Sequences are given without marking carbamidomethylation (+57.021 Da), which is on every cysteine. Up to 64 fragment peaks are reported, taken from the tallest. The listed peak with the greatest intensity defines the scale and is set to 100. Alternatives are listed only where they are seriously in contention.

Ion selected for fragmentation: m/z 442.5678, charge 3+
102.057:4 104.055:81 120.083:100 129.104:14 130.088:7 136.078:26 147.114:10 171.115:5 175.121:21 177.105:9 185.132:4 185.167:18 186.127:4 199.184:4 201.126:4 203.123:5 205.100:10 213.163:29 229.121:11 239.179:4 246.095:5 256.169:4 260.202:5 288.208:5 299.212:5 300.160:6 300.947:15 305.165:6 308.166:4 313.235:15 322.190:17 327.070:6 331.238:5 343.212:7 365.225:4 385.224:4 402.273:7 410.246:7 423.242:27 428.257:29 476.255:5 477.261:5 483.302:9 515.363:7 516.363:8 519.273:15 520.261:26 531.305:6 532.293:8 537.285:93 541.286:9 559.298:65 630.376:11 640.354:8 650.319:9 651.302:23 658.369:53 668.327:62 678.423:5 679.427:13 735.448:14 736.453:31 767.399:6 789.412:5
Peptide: KGLEMVMNTFR 99%
Molecular formula: C57H96N16O16S2
Explained intensity: 67%
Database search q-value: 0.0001
Protein: Protein GrpE (grpE, A0A5F0MBG9)
Order not shown by the fragments: K1-G2
Peak annotations:
102.057 imm E
104.055 imm M
120.083 imm F
171.115 internal GL
175.121 y1
186.127 b2
246.095 internal MN
299.212 b3
300.160 internal GLE
305.165 y2-17
322.190 y2
410.246 b4-18
423.242 y3
428.257 b4
519.273 y4-18
520.261 y4-17
531.305 a5
537.285 y4
541.286 b5-18
559.298 b5
630.376 a6
640.354 b6-18
650.319 y5-18
651.302 y5-17
658.369 b6
668.327 y5
767.399 y6
789.412 b7

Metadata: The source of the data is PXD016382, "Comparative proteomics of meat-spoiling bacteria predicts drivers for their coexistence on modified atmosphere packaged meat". For digestion, trypsin was used. Instrument: Q Exactive HF-X; fragmentation: HCD.